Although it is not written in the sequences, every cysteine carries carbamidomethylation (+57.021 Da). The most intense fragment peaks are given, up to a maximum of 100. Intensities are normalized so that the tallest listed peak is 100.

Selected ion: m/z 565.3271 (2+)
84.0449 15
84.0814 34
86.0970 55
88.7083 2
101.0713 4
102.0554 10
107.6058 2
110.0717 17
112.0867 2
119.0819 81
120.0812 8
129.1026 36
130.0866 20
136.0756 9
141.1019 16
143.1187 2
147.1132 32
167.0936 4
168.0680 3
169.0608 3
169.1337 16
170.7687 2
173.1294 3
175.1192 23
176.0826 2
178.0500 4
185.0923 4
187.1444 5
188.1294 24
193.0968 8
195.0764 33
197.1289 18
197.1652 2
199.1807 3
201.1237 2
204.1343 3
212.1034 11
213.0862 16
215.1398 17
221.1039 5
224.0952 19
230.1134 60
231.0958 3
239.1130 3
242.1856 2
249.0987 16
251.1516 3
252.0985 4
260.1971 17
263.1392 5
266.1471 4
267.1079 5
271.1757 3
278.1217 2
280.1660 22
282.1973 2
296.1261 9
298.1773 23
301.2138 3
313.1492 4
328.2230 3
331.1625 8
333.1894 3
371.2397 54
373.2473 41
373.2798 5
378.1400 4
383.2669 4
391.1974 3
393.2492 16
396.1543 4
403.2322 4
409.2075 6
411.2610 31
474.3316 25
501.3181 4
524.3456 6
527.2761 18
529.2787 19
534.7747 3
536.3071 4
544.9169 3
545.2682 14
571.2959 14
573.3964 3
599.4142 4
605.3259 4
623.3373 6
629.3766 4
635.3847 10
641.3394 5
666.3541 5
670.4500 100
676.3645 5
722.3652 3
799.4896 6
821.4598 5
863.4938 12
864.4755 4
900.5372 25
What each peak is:
84.0449 → E-H2O immonium
84.0814 → K-NH3 immonium
86.0970 → L/I immonium
101.0713 → Q immonium
102.0554 → E immonium
129.1026 → y1-H2O
130.0866 → y1-NH3
147.1132 → y1
212.1034 → b2-H2O
213.0862 → b2-NH3
230.1134 → b2
242.1856 → y2-H2O
260.1971 → y2
280.1660 → int(PVT-H2O)
298.1773 → int(PVT)
313.1492 → b3-H2O
328.2230 → int(TLI)
331.1625 → b3
373.2798 → y3
411.2610 → int(PVTL)
474.3316 → y4
524.3456 → int(PVTLI)
573.3964 → y5
670.4500 → y6
799.4896 → y7
900.5372 → y8
Call: TQTEPVTLIK
Estimated confidence: 99%
Modified residues: none
Elemental formula: C50H88N12O17
Calculated monoisotopic mass: 1128.6390 Da
Precursor mass error: +0.5 ppm
Intensity explained: 45%
Cleavages seen: 8 of 9
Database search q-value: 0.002
Source protein: Titin (Ttn, A2ASS6)
Protein's organism: Mus musculus
Specificity: one end was not made by the enzyme

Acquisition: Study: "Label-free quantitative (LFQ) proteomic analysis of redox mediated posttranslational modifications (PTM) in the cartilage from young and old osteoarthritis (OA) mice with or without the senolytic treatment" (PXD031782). In terms of species, the sample is from Mus musculus. The study asks whether intra-articular senolytic treatment (UBX0101, a p53/MDM2 interaction inhibitor) changes oxidative post-translational modifications (advanced glycation and lipoxidation end products) and protein abundance in knee joint cartilage of young and aged mice with surgically induced osteoarthritis. Young (10 week) and aged (19 month) male mice received anterior cruciate ligament transection and then vehicle or UBX0101 injections, and cartilage proteins were analysed by label-free proteomics. Experimental condition: strain: C57BL/6; material: knee joint cartilage; health: osteoarthritis (anterior cruciate ligament transection). Digestion: trypsin. Measured on Q Exactive HF.